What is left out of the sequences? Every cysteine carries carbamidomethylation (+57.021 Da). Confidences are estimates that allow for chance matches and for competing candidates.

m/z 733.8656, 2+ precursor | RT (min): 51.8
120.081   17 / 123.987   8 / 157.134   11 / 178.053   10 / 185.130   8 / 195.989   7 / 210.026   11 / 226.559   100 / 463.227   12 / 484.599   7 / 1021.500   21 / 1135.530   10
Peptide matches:
  ALFNGTTDIANSSR: good, 90%
PTMs: none; Backbone bonds with an ion: 4 of 13; Measured neutral mass: 1465.717 Da; Residues the ladder does not order: A1-L2, G5-A10, N11-R14
Interpreted peaks: 463.227 y4; 1021.500 y10; 1135.530 y11; 185.130 b2; 157.134 a2; 120.081 F immonium

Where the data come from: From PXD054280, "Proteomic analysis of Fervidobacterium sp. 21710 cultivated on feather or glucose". Sample conditions: organism: Fervidobacterium sp; strain: DSM 21710; genome: CP126500. The protease used was trypsin. The spectra were recorded on Orbitrap Exploris 480.